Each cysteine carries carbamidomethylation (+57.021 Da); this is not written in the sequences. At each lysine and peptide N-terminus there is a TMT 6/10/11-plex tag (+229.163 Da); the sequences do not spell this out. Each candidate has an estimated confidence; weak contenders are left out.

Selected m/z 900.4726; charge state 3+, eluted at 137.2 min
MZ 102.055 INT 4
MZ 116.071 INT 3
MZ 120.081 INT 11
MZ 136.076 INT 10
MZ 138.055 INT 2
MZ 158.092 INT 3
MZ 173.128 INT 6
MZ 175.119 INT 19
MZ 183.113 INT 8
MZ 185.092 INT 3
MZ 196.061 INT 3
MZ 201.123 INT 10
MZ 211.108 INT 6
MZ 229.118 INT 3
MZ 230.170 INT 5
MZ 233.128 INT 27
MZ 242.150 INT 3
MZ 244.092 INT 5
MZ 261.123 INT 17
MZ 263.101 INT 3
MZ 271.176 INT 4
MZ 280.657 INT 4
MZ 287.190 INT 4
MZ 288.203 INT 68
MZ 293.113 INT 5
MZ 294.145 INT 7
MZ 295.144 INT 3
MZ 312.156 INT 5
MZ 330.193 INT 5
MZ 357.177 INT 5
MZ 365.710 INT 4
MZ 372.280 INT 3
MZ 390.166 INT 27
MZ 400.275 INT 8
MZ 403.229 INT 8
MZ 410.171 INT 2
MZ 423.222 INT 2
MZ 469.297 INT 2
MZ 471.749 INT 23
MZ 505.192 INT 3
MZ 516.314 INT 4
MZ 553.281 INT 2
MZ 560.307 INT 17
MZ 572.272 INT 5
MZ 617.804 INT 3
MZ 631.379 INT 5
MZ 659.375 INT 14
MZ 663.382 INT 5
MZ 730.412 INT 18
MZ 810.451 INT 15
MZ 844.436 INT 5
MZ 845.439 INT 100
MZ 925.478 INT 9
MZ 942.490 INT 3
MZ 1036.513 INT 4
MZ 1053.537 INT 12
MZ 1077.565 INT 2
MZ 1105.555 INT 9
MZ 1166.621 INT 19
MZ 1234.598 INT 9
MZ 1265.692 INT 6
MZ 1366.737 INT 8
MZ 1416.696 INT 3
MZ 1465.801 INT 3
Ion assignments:
102.055 immonium E
120.081 immonium F
136.076 immonium Y
158.092 y1-NH3
173.128 internal VT-CO
175.119 y1
183.113 internal VT-H2O
201.123 internal VT
211.108 internal EV-H2O
229.118 internal EV
230.170 whole tag
233.128 internal PY-CO
242.150 internal LQ
244.092 internal QD
261.123 internal PY
263.101 internal DF
271.176 y2-NH3
287.190 b1
288.203 y2
293.113 internal YE
295.144 internal FF
357.177 internal LQD
372.280 a2
390.166 internal PYE
400.275 b2
403.229 y3
410.171 internal DFF
505.192 internal DPYE
516.314 y4
560.307 b3
631.379 a4
659.375 b4
663.382 y5
730.412 b5
810.451 y6
845.439 b6
925.478 y7
942.490 b7
1036.513 y8-NH3
1053.537 y8
1077.565 a8
1105.555 b8
1166.621 y9
1234.598 b9
1265.692 y10
1366.737 y11
1416.696 b11-H2O
1465.801 y12
Peptide: GICVADPYEVTVLQDFFIDLR, 99%
Mods: only the fixed ones
Calculated mass: 2698.3879 Da
Precursor error: +3.0 ppm
Share of listed intensity explained: 87%
Bond coverage: 20 of 20
Protein: Complement C3 (C3, A0A8C0NYP3)
Species: Canis lupus

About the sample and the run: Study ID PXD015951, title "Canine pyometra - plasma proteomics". The sample is from Canis lupus familiaris. Recorded for this sample: material: blood plasma. The digest was prepared with trypsin. Instrument | Q Exactive Plus.